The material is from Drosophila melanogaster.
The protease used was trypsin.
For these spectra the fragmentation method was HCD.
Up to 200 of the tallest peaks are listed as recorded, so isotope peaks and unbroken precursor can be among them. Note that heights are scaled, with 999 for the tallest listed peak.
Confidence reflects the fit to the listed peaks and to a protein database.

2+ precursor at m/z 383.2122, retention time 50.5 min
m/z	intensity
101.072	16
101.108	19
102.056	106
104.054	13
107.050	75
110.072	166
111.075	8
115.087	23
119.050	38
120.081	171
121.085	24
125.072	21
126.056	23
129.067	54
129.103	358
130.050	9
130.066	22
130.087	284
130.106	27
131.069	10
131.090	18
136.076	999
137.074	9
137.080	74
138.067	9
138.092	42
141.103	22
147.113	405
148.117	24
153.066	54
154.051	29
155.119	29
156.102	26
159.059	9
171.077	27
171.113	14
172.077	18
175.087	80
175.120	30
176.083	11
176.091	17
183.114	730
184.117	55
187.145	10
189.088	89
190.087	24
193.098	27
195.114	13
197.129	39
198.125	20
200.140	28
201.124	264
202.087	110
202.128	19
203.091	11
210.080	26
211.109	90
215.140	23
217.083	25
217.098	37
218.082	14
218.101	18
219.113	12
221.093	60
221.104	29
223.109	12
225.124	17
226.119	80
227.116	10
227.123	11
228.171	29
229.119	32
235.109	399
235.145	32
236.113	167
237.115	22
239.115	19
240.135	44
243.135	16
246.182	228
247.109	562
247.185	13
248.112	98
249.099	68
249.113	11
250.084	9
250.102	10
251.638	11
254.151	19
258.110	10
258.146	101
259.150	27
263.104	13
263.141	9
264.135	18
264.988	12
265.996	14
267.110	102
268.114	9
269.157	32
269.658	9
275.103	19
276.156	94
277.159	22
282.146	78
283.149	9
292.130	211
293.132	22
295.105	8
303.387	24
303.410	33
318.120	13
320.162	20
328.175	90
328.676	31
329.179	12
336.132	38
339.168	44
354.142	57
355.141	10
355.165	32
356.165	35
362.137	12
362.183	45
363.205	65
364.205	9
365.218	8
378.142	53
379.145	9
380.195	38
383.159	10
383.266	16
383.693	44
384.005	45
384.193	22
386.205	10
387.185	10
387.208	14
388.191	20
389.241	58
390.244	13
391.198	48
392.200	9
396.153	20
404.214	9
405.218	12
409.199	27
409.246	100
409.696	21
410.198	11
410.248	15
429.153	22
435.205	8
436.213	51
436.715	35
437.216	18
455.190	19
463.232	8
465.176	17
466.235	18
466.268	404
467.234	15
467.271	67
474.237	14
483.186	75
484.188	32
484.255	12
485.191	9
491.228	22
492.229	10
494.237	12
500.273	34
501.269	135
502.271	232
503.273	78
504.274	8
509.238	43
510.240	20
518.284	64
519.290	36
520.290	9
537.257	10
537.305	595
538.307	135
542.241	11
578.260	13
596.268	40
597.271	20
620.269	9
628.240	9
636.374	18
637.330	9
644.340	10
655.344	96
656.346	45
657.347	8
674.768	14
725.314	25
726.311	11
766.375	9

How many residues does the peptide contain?
7 residues long.

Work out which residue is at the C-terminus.
K (lysine).

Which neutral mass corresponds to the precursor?
764.410 Da, calculated as (m/z − 1.00728) × 2.

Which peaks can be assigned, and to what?
y1 = 147.113, y2 = 246.182, y3 = 409.246, y4 = 466.268, y5 = 537.305, y5++ = 269.157, y6 = 636.374, b2 = 229.119, y1-H2O = 129.103, y1-NH3 = 130.087, y2-H2O = 228.171, y4-NH3++ = 225.124, b2-H2O = 211.109, b3-H2O = 282.146, b4-H2O = 339.168, a1 = 102.056, a2 = 201.124, internal-AGY = 292.130, internal-GYV = 320.162, internal-VAGY = 391.198, imm(K) = 101.108, imm(Y) = 136.076, y1-NH3 isotope = 131.090, imm(Y) isotope = 137.080, y1 isotope = 148.117, a2 isotope = 202.128, y2 isotope = 247.185, y5++ isotope = 269.658, b3-H2O isotope = 283.149, internal-AGY isotope = 293.132, internal-VAGY isotope = 392.200, y3 isotope = 410.248, y4 isotope = 467.271, y5 isotope = 538.307

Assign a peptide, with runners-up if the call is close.
EVAGYVK
Posterior probability: 99%

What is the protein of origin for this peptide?
Carboxypeptidase (anon-WO02059370.13, Q9VDT5), residues 439 to 445.